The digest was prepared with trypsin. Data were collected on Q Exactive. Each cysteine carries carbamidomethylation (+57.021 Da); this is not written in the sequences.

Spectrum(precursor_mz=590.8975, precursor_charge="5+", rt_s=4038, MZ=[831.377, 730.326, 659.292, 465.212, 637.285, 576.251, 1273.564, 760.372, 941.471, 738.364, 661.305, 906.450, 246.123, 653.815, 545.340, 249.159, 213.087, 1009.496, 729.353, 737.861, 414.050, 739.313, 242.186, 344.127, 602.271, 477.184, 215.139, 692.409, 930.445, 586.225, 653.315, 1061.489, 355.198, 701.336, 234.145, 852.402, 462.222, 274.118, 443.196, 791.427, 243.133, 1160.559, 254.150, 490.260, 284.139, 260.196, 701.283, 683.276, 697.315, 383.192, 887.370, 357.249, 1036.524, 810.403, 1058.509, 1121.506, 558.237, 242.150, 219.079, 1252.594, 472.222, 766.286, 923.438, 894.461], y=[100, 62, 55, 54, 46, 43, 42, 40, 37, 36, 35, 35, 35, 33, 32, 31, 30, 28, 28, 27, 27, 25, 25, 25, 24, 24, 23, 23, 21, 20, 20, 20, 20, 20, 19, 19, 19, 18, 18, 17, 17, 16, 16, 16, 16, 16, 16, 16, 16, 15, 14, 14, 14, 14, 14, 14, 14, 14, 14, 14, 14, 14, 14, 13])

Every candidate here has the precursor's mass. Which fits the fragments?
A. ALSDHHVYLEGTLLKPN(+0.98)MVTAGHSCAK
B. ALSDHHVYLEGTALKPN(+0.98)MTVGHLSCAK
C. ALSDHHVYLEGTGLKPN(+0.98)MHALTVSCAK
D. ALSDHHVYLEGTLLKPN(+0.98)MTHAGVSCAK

Option A: ALSDHHVYLEGTLLKPN(+0.98)MVTAGHSCAK. Matching b and y ions: 15 for A, 6 for B, 8 for C and 11 for D.

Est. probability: 98%
Fragment annotation: 254.15: b3-H2O | 344.13: PN(+0.98)M internal | 443.20: PN(+0.98)MV internal | 462.22: b8^2 | 465.21: y4 | 472.22: KPN(+0.98)M internal | 477.18: SDHH internal | 602.27: y5 | 637.29: y12^2 | 653.32: b12-H2O^2 | 659.29: y6 | 661.31: b6 | 701.34: y13^2 | 730.33: y7 | 738.36: precursor^4 | 760.37: b7 | 831.38: y8 | 923.44: b8 | 930.45: y9 | 1036.52: b9 | 1061.49: y10 | 1273.56: y12